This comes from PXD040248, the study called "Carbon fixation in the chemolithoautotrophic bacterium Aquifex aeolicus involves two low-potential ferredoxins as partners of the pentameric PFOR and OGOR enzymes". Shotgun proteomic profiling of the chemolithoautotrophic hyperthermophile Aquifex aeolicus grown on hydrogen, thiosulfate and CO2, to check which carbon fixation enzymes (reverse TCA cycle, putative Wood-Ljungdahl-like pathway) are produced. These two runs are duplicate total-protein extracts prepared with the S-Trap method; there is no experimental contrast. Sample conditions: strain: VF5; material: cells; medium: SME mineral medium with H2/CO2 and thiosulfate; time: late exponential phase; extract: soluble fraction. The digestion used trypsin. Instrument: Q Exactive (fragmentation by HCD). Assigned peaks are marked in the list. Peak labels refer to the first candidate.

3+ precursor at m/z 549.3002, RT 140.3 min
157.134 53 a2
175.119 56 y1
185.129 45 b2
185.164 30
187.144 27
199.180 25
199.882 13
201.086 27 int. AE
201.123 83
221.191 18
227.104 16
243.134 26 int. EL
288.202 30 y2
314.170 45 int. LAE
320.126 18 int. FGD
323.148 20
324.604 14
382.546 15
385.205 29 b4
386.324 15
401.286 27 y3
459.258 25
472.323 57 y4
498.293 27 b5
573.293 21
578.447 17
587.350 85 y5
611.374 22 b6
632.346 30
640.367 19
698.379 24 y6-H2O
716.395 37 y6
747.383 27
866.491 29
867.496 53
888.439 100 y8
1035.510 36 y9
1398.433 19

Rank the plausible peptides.
#1 ALAELLFGDEDALIR (confidence 99%)

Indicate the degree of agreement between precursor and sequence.
From the calculated m/z, 549.2980, an error of +3.9 ppm follows.